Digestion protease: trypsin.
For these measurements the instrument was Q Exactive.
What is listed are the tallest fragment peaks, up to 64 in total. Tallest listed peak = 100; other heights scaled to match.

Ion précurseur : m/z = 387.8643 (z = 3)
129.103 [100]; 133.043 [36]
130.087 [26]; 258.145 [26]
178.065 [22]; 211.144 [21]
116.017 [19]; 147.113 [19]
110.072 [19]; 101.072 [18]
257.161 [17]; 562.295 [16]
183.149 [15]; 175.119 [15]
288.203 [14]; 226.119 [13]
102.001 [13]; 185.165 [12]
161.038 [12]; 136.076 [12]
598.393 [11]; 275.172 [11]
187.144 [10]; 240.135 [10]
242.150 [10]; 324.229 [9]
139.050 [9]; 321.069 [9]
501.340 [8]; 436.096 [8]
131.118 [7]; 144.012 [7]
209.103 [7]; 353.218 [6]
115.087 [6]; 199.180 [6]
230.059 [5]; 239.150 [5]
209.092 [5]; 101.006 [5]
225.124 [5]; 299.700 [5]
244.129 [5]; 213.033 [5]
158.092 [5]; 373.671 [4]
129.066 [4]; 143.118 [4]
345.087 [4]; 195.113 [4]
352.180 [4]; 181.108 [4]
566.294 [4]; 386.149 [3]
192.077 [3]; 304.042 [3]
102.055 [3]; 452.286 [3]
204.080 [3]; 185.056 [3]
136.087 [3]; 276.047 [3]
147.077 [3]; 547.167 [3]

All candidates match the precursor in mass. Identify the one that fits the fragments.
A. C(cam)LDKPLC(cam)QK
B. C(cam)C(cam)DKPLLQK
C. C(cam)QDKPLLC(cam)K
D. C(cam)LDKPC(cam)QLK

It's B: C(cam)C(cam)DKPLLQK.

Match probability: 99%
Assigned peaks: 101.072: Q immonium, 129.103: y1-H2O, 130.087: y1-NH3, 133.043: a1, 147.113: y1, 257.161: y2-H2O, 258.145: y2-NH3, 275.172: y2, 299.700: y5^2+, 321.069: b2, 324.229: internal PLL, 436.096: b3, 452.286: internal PLLQ, 501.340: y4, 547.167: b4-NH3, 598.393: y5